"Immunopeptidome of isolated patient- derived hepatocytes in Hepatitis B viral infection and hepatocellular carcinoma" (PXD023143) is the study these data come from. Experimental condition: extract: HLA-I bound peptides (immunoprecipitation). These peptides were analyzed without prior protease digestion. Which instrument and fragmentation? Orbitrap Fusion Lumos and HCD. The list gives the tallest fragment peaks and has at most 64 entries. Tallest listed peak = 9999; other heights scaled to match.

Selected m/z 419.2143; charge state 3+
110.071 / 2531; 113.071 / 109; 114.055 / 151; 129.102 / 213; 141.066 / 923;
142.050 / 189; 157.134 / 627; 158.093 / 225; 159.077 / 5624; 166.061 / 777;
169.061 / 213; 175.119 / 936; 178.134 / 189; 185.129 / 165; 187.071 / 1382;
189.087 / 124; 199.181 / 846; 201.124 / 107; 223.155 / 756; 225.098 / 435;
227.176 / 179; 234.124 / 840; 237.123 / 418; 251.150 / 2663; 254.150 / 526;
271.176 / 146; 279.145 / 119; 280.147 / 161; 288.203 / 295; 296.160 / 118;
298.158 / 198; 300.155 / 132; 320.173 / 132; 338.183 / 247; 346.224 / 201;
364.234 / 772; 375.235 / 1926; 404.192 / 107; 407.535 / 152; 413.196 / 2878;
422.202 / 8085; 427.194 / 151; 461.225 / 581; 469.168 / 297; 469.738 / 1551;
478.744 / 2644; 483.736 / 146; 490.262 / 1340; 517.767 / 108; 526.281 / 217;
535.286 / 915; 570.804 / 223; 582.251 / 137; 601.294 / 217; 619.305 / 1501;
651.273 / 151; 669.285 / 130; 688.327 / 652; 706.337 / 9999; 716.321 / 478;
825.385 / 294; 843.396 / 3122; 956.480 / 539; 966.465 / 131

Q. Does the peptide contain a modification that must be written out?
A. No, there is none to report.

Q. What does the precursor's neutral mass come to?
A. A neutral mass of 1254.621 Da follows from (m/z − 1.00728) × 3.

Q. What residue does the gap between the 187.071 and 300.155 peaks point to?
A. Subtraction gives 113.084, which matches the residue mass of leucine or isoleucine (L/I) (113.084).

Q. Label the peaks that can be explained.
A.
mz,ion
175.119,y(1)
288.203,y(2)
375.235,y(3)
490.262,y(4)
619.305,y(5)
706.337,y(6)
843.396,y(7)
422.202,y(7)++
956.480,y(8)
478.744,y(8)++
535.286,y(9)++
570.804,y(10)++
187.071,b(2)
300.155,b(3)
158.093,y(1)-NH3
271.176,y(2)-NH3
237.123,y(4)-NH3++
601.294,y(5)-H2O
688.327,y(6)-H2O
825.385,y(7)-H2O
413.196,y(7)-H2O++
469.738,y(8)-H2O++
526.281,y(9)-H2O++
169.061,b(2)-H2O
159.077,a(2)
157.134,internal-AI-CO
185.129,internal-AI
199.181,internal-IL-CO
201.124,internal-SL
223.155,internal-LH-CO
225.098,internal-HS
227.176,internal-IL
251.150,internal-LH
320.173,internal-LHS-H2O
338.183,internal-LHS
364.234,internal-ILH
469.168,internal-HSED
110.071,immonium H

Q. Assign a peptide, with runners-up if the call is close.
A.
* DAILHSEDSLR (0.99)

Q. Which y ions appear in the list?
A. y1, y2, y3, y4, y5, y6, y7, y8, y9 and y10.